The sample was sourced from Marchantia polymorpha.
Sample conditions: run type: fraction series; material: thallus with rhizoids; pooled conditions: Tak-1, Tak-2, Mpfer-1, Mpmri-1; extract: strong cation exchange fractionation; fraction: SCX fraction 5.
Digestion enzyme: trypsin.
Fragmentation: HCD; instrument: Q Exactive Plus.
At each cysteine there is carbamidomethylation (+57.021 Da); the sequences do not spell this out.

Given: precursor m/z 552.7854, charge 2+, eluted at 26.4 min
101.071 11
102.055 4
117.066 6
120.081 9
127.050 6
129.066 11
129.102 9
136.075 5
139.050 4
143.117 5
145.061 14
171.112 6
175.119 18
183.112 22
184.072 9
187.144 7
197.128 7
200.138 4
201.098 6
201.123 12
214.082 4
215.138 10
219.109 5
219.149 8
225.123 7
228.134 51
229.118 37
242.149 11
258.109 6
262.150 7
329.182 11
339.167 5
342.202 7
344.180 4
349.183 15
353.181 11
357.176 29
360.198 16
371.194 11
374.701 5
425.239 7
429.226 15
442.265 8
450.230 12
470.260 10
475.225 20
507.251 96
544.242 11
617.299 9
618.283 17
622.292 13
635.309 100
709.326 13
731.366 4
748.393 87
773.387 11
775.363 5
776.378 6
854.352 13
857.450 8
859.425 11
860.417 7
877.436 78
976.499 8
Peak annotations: 175.12: y1 +R; 262.15: y2 +S; 349.18: y3 +S; 450.23: y4 +T; 507.25: y5 +G; 635.31: y6 +Q; 748.39: y7 +L; 374.70: y7++; 877.44: y8 +E; 976.50: y9 +V; 129.07: b2 +GA; 228.13: b3 +V; 357.18: b4 +E; 470.26: b5 +L; 617.30: y6-H2O; 618.28: y6-NH3; 731.37: y7-NH3; 859.43: y8-H2O; 860.42: y8-NH3; 339.17: b4-H2O; 101.07: a2; 200.14: a3; 329.18: a4; 442.27: a5; 143.12: internal-AV-CO; 171.11: internal-AV; 201.12: internal-VE-CO; 229.12: internal-VE; 242.15: internal-LQ; 342.20: internal-VEL; 353.18: internal-ELQ-H2O; 371.19: internal-ELQ; 102.06: imm E
Peptide call: GAVELQGTSSR (99%)
PTMs: none
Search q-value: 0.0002
Protein: C3H1-type domain-containing protein (AXG93_3661s1340, A0A176VJI4)
Protein positions: 715-725
Organism: Marchantia polymorpha